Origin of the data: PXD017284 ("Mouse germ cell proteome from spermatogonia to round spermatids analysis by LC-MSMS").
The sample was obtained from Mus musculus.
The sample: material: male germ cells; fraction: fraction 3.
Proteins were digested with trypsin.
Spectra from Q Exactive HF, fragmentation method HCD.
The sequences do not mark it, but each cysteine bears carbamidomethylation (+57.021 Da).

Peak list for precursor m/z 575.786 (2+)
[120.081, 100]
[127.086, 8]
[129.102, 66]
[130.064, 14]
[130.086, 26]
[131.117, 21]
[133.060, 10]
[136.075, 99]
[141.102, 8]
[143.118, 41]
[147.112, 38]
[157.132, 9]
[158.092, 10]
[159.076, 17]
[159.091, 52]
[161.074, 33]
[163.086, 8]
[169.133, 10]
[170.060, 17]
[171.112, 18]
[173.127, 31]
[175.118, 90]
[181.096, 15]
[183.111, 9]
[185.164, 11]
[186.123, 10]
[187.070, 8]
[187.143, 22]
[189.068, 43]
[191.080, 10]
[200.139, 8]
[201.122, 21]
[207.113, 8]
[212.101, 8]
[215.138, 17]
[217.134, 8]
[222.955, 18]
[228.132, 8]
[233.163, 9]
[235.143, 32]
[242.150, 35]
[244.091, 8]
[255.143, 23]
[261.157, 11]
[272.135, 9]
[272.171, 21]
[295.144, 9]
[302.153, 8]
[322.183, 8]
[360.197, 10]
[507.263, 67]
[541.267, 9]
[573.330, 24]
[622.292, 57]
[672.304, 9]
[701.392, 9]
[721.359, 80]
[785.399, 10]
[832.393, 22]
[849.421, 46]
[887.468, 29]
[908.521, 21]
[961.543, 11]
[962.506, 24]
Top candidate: GMLQVDFANR
Reliability: very strong
Mods: none
Elemental formula: C49H79N15O15S
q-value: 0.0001
Species: Mus musculus
Measured neutral mass: 1149.557 Da
Fragment annotation:
y1: 175.118
y3: 360.197
y4: 507.263
y5: 622.292
y6: 721.359
y7: 849.421
y8: 962.506
b2: 189.068
b3: 302.153
y1-NH3: 158.092
y2-NH3: 272.135
y7-NH3: 832.393
a2: 161.074
imm F: 120.081